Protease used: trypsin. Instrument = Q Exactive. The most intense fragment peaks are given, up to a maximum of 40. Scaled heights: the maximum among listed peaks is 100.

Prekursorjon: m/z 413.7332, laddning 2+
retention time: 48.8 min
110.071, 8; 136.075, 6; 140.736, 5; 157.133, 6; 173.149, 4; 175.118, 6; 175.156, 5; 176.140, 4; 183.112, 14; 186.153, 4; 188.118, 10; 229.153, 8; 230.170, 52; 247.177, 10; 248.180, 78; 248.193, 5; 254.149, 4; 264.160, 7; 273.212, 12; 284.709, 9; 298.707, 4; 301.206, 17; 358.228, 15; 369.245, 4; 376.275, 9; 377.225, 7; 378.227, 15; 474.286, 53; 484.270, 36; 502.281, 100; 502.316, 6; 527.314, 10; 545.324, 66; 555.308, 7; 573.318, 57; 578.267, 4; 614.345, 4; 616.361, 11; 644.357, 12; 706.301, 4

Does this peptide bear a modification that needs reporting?
Yes, it carries acetylation on the N-terminus.

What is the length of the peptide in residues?
7 residues in total.

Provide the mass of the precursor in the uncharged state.
That works out to 825.452 Da: (m/z − 1.00728) × 2.

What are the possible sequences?
- [Acetyl]-APAAWLR | firm

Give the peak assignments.
y4 545.324, y3 474.286, a2 183.112, y5 616.361, y1 175.118, a3 254.149

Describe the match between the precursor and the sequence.
The m/z calculates to 413.7321, so the error is +2.6 ppm.